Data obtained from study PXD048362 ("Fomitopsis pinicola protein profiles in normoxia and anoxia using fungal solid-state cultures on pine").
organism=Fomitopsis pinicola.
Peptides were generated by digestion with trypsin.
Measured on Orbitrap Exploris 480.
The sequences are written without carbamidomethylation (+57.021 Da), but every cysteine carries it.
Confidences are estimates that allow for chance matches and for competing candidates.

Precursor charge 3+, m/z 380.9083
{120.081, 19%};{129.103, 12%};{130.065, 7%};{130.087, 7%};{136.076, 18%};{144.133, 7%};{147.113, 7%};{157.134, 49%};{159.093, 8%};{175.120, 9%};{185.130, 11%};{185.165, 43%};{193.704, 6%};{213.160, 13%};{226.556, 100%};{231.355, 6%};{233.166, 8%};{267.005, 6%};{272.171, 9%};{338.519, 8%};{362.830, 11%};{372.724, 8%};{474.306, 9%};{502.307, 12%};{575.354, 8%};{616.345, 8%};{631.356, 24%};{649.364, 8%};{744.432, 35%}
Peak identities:
ion	m/z
y1-H2O	129.10
y1-NH3	130.09
y1	147.11
a2	157.13
b2	185.13
y6^2+	372.72
y4	502.31
y5	631.36
y6	744.43
Suggested sequence: ALLVIEQARK
ID confidence: almost certain, 99%
PTMs: none
Molecular formula: C51H93N15O14
Calculated monoisotopic mass: 1139.7026 Da
Error: +0.4 ppm
Share of listed intensity explained: 35%
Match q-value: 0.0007
Observed mass: 1139.703 Da